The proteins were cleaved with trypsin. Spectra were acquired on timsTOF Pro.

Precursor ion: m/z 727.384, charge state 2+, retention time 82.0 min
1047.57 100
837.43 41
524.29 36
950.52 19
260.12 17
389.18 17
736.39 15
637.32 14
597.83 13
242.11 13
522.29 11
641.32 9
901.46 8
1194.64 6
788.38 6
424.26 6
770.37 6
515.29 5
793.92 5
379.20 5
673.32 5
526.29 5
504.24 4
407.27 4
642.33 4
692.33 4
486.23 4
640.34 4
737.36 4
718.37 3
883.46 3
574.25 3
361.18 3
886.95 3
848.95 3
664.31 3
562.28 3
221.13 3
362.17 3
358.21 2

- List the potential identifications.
  SATFPLTVDDFIK, secure

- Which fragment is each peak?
  1047.57: y9; 837.43: y7; 524.29: y9++; 950.52: y8; 260.12: b3; 389.18: b4-H2O; 736.39: y6; 637.32: y5; 597.83: y10++; 242.11: b3-H2O; 522.29: y4; 641.32: int. PLTVDD; 1194.64: y10; 515.29: y9-H2O++; 526.29: int. PLTVD; 504.24: b5; 407.27: y3; 486.23: b5-H2O; 718.37: b7; 358.21: int. FPL

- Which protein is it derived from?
  RNA helicase (XAT740_LOCUS57654, A0A816FSI2, Adineta ricciae), residues 269 to 281; number of other genes with the same peptide: 16.

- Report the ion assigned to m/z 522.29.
  Peak at m/z 522.29, assigned y4: the last 4 residues (DFIK), charge 1+.

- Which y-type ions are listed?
  y3, y4, y5, y6, y7, y8, y9 and y10.